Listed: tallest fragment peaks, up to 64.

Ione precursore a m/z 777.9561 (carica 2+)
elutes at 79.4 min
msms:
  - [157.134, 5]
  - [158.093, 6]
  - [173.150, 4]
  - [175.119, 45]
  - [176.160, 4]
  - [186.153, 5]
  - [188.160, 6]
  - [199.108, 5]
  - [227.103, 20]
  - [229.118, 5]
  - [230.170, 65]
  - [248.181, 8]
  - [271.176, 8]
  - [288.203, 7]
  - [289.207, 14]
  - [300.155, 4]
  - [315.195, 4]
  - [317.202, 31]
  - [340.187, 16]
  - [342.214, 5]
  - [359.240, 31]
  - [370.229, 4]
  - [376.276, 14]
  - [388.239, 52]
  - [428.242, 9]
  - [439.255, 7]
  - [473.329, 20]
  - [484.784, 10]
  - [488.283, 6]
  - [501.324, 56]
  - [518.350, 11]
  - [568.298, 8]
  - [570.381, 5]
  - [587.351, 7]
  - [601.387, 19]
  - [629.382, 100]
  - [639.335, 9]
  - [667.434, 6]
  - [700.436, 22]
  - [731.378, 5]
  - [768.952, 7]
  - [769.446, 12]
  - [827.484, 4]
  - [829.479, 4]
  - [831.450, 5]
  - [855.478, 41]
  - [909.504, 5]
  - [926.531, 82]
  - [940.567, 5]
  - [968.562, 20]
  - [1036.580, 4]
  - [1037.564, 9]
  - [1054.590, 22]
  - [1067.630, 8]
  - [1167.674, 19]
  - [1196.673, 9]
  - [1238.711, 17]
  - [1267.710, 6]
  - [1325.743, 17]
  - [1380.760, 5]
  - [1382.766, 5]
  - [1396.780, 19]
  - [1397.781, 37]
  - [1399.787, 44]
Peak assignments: y(1) = 175.119; y(2) = 288.203; y(3) = 359.240; y(4) = 488.283; y(5) = 587.351; y(6) = 700.436; y(7) = 829.479; y(8) = 926.531; y(9) = 1054.590; y(10) = 1167.674; y(11) = 1238.711; b(1) = 317.202; b(2) = 388.239; b(3) = 501.324; b(4) = 629.382; b(6) = 855.478; b(7) = 968.562; b(8) = 1067.630; b(9) = 1196.673; b(10) = 1267.710; y(1)-NH3 = 158.093; y(2)-NH3 = 271.176; y(3)-NH3 = 342.214; y(8)-NH3 = 909.504; y(9)-H2O = 1036.580; y(9)-NH3 = 1037.564; b(2)-H2O = 370.229; a(1) = 289.207; a(3) = 473.329; a(4) = 601.387; a(6) = 827.484; a(7) = 940.567; precursor-H2O 2+ = 768.952; precursor-NH3 2+ = 769.446; internal PE-CO = 199.108; internal PE = 227.103; internal VE = 229.118; internal VEA = 300.155; internal PEI = 340.187; internal PEIV = 439.255; internal PEIVE = 568.298; internal PEIVEA = 639.335; cleaved tag = 230.170
Best candidate: [+229.1629]-SALQPEIVEAIR, confident, 99%
Elemental formula: C66[13C]4H120N17[15N]O21
Share of listed intensity explained: 79%
Bonds covered: 11 of 11
Precursor neutral mass: 1553.898 Da
Order not fixed by the main ion series: none

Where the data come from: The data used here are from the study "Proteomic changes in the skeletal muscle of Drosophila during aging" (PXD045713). The sample is from Drosophila melanogaster. Sample details: run type: fraction series; strain: w1118; material: thorax (skeletal muscle), male; mixed conditions: age 1 week and 8 weeks; fraction: 14. Digestion enzyme: trypsin. Mass spectrometer Orbitrap Fusion, fragmentation HCD.